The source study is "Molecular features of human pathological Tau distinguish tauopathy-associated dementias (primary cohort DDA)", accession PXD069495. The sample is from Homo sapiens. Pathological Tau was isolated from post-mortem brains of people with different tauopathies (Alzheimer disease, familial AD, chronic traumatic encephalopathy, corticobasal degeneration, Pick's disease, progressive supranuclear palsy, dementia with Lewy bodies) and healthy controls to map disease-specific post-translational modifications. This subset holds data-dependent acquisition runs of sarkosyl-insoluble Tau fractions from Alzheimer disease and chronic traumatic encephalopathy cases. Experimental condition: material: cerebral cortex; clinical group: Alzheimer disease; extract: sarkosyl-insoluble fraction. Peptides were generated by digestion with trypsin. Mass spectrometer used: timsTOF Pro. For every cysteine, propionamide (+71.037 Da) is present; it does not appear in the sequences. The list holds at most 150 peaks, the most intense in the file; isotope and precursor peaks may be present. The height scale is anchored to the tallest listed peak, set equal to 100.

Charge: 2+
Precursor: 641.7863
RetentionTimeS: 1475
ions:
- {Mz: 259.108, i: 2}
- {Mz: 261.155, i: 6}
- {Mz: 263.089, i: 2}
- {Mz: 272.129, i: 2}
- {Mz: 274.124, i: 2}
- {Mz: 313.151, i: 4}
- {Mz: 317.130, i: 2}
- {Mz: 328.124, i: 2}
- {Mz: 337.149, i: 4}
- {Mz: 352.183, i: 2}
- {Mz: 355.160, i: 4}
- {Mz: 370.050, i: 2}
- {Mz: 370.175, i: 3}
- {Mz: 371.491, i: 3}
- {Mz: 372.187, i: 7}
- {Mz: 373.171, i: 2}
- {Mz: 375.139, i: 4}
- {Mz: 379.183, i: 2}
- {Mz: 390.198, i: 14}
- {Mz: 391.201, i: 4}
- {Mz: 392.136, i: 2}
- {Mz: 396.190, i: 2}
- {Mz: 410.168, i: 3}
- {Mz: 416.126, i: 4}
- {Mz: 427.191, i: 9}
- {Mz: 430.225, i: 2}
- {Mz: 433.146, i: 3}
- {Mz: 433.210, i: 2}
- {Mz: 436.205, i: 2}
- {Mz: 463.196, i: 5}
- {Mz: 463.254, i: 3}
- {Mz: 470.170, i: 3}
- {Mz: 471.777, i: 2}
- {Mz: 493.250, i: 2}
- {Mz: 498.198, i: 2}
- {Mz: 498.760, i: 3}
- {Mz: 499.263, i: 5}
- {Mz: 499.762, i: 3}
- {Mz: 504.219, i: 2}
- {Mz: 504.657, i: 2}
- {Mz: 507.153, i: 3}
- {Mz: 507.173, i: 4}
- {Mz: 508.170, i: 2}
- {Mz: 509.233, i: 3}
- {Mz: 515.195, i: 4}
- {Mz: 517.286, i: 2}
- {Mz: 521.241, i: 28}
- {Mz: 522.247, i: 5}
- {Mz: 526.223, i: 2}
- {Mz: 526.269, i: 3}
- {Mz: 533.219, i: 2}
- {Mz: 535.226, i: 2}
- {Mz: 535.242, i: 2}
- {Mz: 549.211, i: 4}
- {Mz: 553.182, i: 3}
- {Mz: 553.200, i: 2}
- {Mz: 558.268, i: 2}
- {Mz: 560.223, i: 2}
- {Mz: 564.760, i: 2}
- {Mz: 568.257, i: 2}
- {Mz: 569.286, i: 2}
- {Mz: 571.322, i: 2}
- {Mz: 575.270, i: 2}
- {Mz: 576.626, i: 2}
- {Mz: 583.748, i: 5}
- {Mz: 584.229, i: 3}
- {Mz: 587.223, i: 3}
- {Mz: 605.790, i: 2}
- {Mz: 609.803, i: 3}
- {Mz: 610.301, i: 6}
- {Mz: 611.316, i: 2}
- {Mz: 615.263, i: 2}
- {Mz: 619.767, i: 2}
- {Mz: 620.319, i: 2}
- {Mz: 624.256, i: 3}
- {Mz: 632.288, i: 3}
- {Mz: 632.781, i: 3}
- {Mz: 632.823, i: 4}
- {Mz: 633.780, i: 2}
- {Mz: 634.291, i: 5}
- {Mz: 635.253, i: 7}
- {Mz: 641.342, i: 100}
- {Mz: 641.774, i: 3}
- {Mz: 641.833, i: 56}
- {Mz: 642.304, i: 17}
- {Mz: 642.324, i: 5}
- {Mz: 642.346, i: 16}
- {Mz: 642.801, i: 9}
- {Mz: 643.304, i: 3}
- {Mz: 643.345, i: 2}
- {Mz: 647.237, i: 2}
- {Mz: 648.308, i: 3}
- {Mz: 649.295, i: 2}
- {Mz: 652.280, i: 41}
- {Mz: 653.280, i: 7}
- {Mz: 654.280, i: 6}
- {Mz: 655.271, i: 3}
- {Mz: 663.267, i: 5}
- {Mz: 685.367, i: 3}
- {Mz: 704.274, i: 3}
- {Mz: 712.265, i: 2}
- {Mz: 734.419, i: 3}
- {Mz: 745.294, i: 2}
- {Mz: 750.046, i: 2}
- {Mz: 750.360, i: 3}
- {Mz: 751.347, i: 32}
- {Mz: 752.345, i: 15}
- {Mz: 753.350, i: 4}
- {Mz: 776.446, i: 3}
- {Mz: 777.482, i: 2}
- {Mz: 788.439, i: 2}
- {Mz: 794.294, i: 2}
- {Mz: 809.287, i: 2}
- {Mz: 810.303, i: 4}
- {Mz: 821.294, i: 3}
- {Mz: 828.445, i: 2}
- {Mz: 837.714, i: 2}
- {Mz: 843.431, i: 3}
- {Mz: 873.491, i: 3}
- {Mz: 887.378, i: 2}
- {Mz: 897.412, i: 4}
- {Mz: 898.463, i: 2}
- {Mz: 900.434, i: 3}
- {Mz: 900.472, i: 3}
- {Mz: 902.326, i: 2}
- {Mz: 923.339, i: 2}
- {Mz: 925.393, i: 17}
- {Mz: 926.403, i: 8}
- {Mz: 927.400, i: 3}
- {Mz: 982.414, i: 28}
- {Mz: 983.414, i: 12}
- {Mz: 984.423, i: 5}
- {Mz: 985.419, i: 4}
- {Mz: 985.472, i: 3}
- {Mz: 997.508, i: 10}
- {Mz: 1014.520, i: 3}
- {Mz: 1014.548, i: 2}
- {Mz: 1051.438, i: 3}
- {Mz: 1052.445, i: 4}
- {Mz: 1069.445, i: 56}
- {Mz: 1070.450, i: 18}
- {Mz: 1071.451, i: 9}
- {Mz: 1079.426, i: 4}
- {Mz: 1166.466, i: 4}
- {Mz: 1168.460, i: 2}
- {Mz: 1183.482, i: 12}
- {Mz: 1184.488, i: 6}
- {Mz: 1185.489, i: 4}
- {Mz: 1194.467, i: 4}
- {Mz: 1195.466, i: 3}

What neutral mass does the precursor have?
1281.558 Da, the result of (m/z minus 1.00728) times 2.

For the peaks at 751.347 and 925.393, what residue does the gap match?
Subtraction gives 174.046, which matches the residue mass of cysteine (C) with propionamide (174.046).

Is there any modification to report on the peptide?
No modification to report.

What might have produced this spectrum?
VNSGCVMMENK
Match confidence: firm

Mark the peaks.
y9 (1069.445); y5 (652.280); y6 (751.347); y8 (982.414); y4 (521.241); y9 M+1 (1070.450); y7 (925.393); y6 M+1 (752.345); y3 (390.198); y8 M+1 (983.414); y10 (1183.482); y9 M+2 (1071.451); y7 M+1 (926.403); y5 M+1 (653.280); y3-H2O (372.187); y5-NH3 (635.253); y5 M+2 (654.280); y10 M+1 (1184.488); y2 (261.155); y7^2+ (463.196); y8 M+2 (984.423); y4 M+1 (522.247); y3 M+1 (391.201); y8 M+3 (985.419); y6 M+2 (753.350); y10-NH3 (1166.466); b5-NH3 (515.195); y10 M+2 (1185.489); y7 M+2 (927.400); y9-H2O (1051.438); int. NSGC (433.146); precursor-H2O^2+ (632.781); y9-H2O^2+ (526.223); y9^2+ (535.226); b7-NH3 (745.294); int. MM (263.089); y3-NH3 (373.171); int. CV (274.124)

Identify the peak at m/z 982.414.
That peak, m/z 982.414, is y8: the last 8 residues (GCVMMENK), charge 1+.

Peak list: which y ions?
y2, y3, y4, y5, y6, y7, y8, y9 and y10.